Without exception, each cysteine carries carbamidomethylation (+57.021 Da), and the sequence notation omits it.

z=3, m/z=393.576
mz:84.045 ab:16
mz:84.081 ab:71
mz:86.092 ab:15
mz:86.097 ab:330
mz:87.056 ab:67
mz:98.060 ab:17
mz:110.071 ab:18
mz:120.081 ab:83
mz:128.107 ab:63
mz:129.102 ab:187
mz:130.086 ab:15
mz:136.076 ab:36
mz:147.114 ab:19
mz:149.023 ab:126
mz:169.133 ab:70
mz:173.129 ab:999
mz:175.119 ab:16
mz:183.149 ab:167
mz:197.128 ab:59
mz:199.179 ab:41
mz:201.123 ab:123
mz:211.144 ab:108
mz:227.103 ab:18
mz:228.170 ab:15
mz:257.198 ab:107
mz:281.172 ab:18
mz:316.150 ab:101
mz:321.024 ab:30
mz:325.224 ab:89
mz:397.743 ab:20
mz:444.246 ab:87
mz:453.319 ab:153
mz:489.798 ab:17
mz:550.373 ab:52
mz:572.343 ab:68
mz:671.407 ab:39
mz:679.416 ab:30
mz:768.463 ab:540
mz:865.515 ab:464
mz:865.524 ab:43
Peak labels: 316.15 is y3 +PEA | 444.25 is y4 +K | 572.34 is y5 +K | 671.41 is y6 +V | 768.46 is y7 +P | 865.52 is y8 +P | 489.80 is y9++ +L | 201.12 is b2 +SL | 173.13 is a2 | 169.13 is int(PV-CO) | 183.15 is int(LP-CO) | 197.13 is int(PV) | 211.14 is int(LP) | 227.10 is int(PE) | 228.17 is int(VK) | 257.20 is int(KK) | 325.22 is int(PVK) | 453.32 is int(PVKK) | 550.37 is int(PPVKK) | 679.42 is int(PVKKPE) | 84.05 is Imm-E-H2O | 84.08 is Imm-K-NH3 | 86.10 is Imm-L/I
Best hit: SLLPPVKKPEA, probability 99%
Matched intensity: 82%
Bond coverage: 7 of 10
Protein match: Chorismate synthase (BJF96_g3934, A0A2J8CJ60)
Species: Verticillium dahliae

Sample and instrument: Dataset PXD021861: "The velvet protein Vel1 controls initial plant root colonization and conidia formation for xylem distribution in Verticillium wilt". Biological source: Verticillium dahliae JR2. Experimental condition: strain: JR2; material: mycelium; medium: potato dextrose medium; time: 72 h growth; extract: GFP-Trap affinity pull-down. Enzyme: trypsin. Source instrument: Q Exactive HF. Where isotope peaks gave a fragment's charge, it was converted to its singly charged m/z.